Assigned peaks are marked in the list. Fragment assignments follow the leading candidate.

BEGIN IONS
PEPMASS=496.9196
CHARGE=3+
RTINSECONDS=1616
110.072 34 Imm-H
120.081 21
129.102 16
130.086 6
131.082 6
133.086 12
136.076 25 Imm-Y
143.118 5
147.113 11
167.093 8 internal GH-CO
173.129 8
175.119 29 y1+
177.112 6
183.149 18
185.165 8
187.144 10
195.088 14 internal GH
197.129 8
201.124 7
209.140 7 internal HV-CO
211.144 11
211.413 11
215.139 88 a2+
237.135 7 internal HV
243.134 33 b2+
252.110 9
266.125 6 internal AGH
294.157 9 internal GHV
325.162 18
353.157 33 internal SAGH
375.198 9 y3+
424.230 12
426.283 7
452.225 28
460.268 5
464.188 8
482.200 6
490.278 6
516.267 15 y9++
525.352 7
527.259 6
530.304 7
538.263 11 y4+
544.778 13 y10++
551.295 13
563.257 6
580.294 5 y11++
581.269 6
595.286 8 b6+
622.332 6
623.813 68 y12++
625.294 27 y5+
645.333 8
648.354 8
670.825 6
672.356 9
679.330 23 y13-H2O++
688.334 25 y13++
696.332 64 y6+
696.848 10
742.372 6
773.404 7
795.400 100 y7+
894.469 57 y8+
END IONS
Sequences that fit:
- LESAGHVVASYAER 0.99
Elemental formula: C64H101N19O22
Calculated monoisotopic mass: 1487.7369 Da
Error: +0.1 ppm
Bond coverage: 12 of 13
Protein's organism: Cupriavidus necator
Observed mass: 1487.737 Da
Order taken from the database: A12-E13

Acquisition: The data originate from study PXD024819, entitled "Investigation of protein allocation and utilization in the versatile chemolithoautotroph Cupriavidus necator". The sample material stems from Cupriavidus necator H16. Protease for the digest: trypsin. These are HCD spectra acquired on Q Exactive HF.